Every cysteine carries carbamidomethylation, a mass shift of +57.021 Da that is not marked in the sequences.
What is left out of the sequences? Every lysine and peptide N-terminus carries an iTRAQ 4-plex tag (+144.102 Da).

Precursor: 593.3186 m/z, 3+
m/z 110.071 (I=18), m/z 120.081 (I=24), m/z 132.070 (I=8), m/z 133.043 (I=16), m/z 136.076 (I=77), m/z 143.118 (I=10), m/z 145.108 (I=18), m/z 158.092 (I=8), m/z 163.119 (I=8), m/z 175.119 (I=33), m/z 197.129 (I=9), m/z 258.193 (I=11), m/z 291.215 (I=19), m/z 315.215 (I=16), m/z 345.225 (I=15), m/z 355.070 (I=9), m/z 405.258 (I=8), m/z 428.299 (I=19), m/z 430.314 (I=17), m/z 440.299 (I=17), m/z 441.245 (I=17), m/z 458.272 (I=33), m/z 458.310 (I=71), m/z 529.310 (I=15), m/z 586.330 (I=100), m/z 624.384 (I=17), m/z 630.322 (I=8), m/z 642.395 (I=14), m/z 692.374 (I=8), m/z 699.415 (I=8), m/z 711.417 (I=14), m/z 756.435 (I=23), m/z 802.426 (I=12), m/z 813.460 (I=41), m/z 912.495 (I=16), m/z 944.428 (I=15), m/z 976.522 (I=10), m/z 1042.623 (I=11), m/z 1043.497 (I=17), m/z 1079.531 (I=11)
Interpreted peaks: immonium C(cam) (133.043), immonium Y (136.076), tag ion (145.108), y1-NH3 (158.092), y1 (175.119), int. PV (197.129), b1 (258.193), b2 (345.225), a3 (430.314), b3-H2O (440.299), y4-NH3 (441.245), y4 (458.272), b3 (458.310), y5 (529.310), y6 (586.330), b5-H2O (624.384), b5 (642.395), y7 (699.415), y8 (756.435), b6 (802.426), y9 (813.460), y10 (976.522), b9 (1079.531)
Sequence: ISLPSCYGGIGAPVSR
ID confidence: 0.99
Also possible: none close
Modifications: only the fixed ones; Elemental formula: C75[13C]3H128N21[15N]O23S; Precursor mass error: +1.4 ppm; Order not fixed by the main ion series: P4-S5, P13-S15

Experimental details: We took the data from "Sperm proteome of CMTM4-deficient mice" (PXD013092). The sample was obtained from Mus musculus. Conditions of this sample: material: sperm; itraq mix: Cmtm4 knockout and wild type. Protease for the digest: trypsin. Data were collected on Q Exactive.